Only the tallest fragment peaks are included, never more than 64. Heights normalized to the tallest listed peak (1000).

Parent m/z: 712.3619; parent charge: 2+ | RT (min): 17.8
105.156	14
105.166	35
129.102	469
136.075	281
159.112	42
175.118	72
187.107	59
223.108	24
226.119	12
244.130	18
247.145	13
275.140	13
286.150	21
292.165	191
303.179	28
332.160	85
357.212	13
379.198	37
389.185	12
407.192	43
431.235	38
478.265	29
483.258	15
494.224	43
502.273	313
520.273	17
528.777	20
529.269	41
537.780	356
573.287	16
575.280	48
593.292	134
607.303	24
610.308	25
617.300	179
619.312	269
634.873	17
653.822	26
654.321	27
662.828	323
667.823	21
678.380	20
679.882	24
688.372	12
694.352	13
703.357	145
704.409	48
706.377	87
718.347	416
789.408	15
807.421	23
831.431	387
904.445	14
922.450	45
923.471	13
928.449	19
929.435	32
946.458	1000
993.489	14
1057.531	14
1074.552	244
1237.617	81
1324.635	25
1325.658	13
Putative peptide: VSYKDLTDAQQR, probability 99%
Modified residues: none
Elemental formula: C60H98N18O22
Calculated mass: 1422.7103 Da
Share of listed intensity explained: 87%
Cleavages seen: 11 of 11
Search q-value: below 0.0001
From protein: Uncharacterized protein (Amuc_1426, B2UKX5)
Protein positions: 54-65
What each peak is: {"136.075": "immonium Y", "159.112": "a2+", "175.118": "y1+", "187.107": "b2+", "244.130": "int. KD", "286.150": "y2-NH3+", "292.165": "int. YK", "303.179": "y2+", "332.160": "b3-H2O+", "357.212": "int. KDL", "379.198": "int. SYK", "407.192": "int. YKD", "431.235": "y3+", "478.265": "b4+", "494.224": "int. SYKD", "502.273": "y4+", "520.273": "int. YKDL", "528.777": "y9-H2O++", "529.269": "y9-NH3++", "537.780": "y9++", "575.280": "b5-H2O+", "593.292": "b5+", "610.308": "y10-H2O++", "617.300": "y5+", "619.312": "y10++", "653.822": "y11-H2O++", "654.321": "y11-NH3++", "662.828": "y11++", "678.380": "a6+", "688.372": "b6-H2O+", "703.357": "p-H2O++", "706.377": "b6+", "718.347": "y6+", "789.408": "b7-H2O+", "807.421": "b7+", "831.431": "y7+", "904.445": "b8-H2O+", "922.450": "b8+", "928.449": "y8-H2O+", "929.435": "y8-NH3+", "946.458": "y8+", "993.489": "b9+", "1057.531": "y9-NH3+", "1074.552": "y9+", "1237.617": "y10+"}

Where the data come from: Sample from Akkermansia muciniphila ATCC BAA-835. Conditions of this sample: strain: MucT (ATCC BAA-835); material: cells; medium: basal medium; treatment: vehicle control; time: 21 h. Proteins were digested with trypsin. Instrument: Orbitrap Exploris 480, HCD.